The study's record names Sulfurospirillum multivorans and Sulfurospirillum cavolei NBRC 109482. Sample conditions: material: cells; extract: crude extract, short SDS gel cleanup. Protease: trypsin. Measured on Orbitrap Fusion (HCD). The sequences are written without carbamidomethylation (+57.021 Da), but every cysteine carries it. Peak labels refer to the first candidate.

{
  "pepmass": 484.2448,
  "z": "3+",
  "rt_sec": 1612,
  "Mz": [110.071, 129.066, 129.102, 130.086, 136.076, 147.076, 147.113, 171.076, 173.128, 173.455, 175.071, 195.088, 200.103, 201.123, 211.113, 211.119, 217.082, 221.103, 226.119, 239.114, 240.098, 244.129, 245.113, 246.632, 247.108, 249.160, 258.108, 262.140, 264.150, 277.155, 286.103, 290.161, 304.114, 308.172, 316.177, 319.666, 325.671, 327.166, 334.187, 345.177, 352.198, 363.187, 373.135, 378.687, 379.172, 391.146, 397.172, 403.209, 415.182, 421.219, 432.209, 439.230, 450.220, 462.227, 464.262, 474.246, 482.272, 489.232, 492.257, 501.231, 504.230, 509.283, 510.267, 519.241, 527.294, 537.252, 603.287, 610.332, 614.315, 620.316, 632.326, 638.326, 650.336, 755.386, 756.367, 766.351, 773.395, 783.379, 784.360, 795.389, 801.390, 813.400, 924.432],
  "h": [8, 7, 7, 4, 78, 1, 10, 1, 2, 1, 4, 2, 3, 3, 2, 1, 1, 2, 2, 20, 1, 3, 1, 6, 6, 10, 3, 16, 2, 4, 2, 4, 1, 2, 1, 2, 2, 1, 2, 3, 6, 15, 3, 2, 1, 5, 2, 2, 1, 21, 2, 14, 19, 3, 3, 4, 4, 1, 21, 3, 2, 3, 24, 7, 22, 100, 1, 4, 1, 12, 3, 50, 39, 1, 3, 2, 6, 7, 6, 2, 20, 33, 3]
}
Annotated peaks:
- y1+ +K, 147.11
- y2+ +D, 262.14
- y3+ +T, 363.19
- y4+ +S, 450.22
- y5+ +S, 537.25
- y6+ +I, 650.34
- y6++, 325.67
- y7+ +Y, 813.40
- b2+ +HT, 239.11
- b3+ +L, 352.20
- b4+ +S, 439.23
- b5+ +A, 510.27
- b6+ +Q, 638.33
- b6++, 319.67
- b7+ +Y, 801.39
- y1-H2O+, 129.10
- y1-NH3+, 130.09
- y2-H2O+, 244.13
- y2-NH3+, 245.11
- y3-H2O+, 345.18
- y4-H2O+, 432.21
- y5-H2O+, 519.24
- y6-H2O+, 632.33
- y7-H2O+, 795.39
- y8-NH3+, 924.43
- y8-H2O++, 462.23
- b2-H2O+, 221.10
- b3-H2O+, 334.19
- b4-H2O+, 421.22
- b4-H2O++, 211.11
- b5-H2O+, 492.26
- b5-H2O++, 246.63
- b6-H2O+, 620.32
- b7-H2O+, 783.38
- b7-NH3+, 784.36
- a2+, 211.12
- a5+, 482.27
- a6+, 610.33
- a7+, 773.40
- int. SS-CO, 147.08
- int. LS-CO, 173.13
- int. SS, 175.07
- int. AQ, 200.10
- int. LS, 201.12
- int. TD, 217.08
- int. YI-CO, 249.16
- int. YI, 277.16
- int. STD-H2O, 286.10
- int. STD, 304.11
- int. SSTD, 391.15
- immonium H, 110.07
- immonium Y, 136.08
Candidate: HTLSAQYISSTDK - very high
Calculated mass: 1449.7100 Da
Precursor error: +1.8 ppm
Bond coverage: 11 of 12
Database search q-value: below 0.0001
Source protein: Porin (SMUL_3013, A0AA86DZD5)
Protein positions: 241-253
Protein's organism: Sulfurospirillum multivorans
Residues whose order the peaks leave open: H1-T2